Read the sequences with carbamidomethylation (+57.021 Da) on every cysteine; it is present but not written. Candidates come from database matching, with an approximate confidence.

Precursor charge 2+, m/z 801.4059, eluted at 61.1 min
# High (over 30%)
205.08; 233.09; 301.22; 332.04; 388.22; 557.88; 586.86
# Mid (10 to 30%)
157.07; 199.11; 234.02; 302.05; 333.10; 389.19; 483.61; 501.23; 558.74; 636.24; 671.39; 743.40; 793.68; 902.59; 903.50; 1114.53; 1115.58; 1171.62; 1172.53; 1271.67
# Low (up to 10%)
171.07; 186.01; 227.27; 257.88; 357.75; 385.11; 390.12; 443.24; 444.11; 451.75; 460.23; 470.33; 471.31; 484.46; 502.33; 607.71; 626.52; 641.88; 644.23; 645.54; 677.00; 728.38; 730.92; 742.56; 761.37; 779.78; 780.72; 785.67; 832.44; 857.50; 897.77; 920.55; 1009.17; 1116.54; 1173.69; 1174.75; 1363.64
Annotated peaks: 301.22: y3 | 388.22: y4 | 501.23: y5 | 671.39: y7 | 902.59: y9 | 451.75: y9(2+) | 1114.53: y11 | 557.88: y11(2+) | 1171.62: y12 | 233.09: b2 | 332.04: b3 | 470.33: b5-H2O | 205.08: a2 | 460.23: a5 | 832.44: a8 | 1115.58: y11+i
Ranking:
  TMVVGPN[Deamidated]CAGIISPGK | 0.95
Mods: deamidation on N7
Molecular formula: C68H116N18O22S2
Calculated mass: 1600.7953 Da
Bond coverage: 9 of 15
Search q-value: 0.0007
Measured neutral mass: 1600.797 Da

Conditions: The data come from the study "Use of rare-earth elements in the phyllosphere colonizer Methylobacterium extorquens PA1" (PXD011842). Sample organism: Methylorubrum extorquens PA1. The sample: strain: PA1; material: bacterial cells. Protease: trypsin. These are HCD spectra acquired on Orbitrap Fusion. MS2 resolution: low (0.5 m/z tolerance).